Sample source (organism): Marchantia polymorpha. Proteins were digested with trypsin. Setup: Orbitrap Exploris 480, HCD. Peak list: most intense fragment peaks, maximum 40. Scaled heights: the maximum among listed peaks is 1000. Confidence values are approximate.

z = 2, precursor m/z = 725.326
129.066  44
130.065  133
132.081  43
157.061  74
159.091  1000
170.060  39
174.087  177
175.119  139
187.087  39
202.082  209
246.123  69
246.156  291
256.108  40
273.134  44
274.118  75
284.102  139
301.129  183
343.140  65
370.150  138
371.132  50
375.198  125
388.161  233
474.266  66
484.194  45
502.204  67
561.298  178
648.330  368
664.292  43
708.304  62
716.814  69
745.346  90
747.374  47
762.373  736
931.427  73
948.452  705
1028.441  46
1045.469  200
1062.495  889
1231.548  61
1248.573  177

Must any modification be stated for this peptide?
Modifications to report: none.

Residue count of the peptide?
It has 12 residues.

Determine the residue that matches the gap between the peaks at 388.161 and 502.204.
Observed difference: 114.043. Matching residue: asparagine (N). Residue mass: 114.043.

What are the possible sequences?
NSWNWNSSVEAR 99%

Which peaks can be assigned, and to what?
{"159.09": "imm. W", "174.09": "a2", "175.12": "y1", "202.08": "b2", "246.12": "int. SW-28", "246.16": "y2", "256.11": "int. SW-18", "273.13": "int. WN-28", "274.12": "int. SW", "301.13": "int. WN", "370.15": "b3-18", "371.13": "b3-17", "375.20": "y3", "388.16": "b3", "474.27": "y4", "484.19": "b4-18", "502.20": "b4", "561.30": "y5", "648.33": "y6", "716.81": "prec-17^2", "745.35": "y7-17", "762.37": "y7", "931.43": "y8-17", "948.45": "y8", "1045.47": "y9-17", "1062.50": "y9", "1231.55": "y10-17", "1248.57": "y10"}

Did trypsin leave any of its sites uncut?
There are none.